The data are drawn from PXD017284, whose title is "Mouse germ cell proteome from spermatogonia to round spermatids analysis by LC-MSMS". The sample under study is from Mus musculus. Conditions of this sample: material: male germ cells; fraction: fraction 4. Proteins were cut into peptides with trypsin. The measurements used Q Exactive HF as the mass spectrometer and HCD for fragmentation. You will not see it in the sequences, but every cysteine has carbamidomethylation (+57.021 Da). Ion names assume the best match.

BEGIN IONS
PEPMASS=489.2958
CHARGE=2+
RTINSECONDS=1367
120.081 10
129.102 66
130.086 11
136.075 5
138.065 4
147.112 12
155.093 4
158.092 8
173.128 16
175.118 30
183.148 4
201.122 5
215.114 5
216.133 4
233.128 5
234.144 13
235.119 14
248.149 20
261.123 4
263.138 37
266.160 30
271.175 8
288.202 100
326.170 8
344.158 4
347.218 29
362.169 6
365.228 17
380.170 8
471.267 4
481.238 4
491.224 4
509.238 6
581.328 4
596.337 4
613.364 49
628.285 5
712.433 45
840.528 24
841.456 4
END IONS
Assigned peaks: 158.09 [y1-NH3], 175.12 [y1], 248.15 [b2-H2O], 266.16 [b2], 271.18 [y2-NH3], 288.20 [y2], 326.17 [internal PLD], 347.22 [b3-H2O], 365.23 [b3], 596.34 [y5-NH3], 613.36 [y5], 712.43 [y6], 840.53 [y7]
Best candidate: HKVPLDLR
Reliability: 0.99
Also possible: n/a
Modified residues: none | Formula: C44H76N14O11 | Monoisotopic mass: 976.5818 Da | Precursor error: -4.9 ppm | Cleavages seen: 5 of 7 | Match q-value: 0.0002 | Protein match: Hyaluronidase-2 (Hyal2, O35632) | Protein positions: 51-58 | Organism: Mus musculus | Measured neutral mass: 976.577 Da | Stretches of unproven order: P4-D6